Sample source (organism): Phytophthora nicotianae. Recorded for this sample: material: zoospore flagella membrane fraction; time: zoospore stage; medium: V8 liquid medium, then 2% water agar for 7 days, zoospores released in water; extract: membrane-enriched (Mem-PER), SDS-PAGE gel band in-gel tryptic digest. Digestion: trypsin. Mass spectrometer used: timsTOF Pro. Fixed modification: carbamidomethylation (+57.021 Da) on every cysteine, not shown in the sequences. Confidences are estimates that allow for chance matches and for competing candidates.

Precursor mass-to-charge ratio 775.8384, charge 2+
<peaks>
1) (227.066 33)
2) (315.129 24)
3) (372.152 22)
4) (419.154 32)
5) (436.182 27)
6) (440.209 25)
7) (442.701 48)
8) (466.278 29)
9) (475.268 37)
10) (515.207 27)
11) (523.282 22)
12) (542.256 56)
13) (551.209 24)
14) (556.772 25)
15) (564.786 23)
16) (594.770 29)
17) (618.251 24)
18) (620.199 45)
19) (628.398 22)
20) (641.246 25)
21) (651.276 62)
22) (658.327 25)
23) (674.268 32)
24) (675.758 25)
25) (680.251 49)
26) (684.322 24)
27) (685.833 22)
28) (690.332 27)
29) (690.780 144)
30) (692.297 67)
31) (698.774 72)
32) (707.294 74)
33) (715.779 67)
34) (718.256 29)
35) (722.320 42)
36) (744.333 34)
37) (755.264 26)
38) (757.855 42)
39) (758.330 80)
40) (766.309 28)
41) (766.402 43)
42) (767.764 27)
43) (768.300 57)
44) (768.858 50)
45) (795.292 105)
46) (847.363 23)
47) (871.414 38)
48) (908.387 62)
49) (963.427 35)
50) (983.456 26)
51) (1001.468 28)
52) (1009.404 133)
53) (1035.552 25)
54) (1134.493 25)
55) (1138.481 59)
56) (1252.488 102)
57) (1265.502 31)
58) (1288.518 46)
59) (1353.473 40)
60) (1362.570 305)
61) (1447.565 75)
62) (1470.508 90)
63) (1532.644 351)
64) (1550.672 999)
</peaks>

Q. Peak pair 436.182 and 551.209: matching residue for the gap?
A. The separation is 115.027, consistent with asparagine (N) with deamidation at residue mass 115.027.

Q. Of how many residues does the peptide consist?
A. 13 residues long.

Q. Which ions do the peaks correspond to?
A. y3 +ECK at 436.182 | y4 +N(deam) at 551.209 | y5 +E at 680.251 | y8 +TLD at 1009.404 | y10 +DQ at 1252.488 | y11^2 +Q at 690.780 | b5 at 542.256 | b8 +TLD at 871.414 | y3-17 at 419.154 | int. QDQ at 372.152

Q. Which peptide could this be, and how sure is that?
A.
- AVQDQTLDEN(deam)ECK, probability 90%

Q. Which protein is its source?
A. Succinate dehydrogenase [ubiquinone] flavoprotein subunit, mitochondrial (L917_00156, W2M498), residues 624 to 636; the same sequence is also encoded elsewhere (other genes: 1).

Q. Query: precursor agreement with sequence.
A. Error +3.6 ppm vs. calculated m/z 775.8356.

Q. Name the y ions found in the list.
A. y3, y4, y5, y8, y10 and y11.

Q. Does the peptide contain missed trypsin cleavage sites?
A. It has none.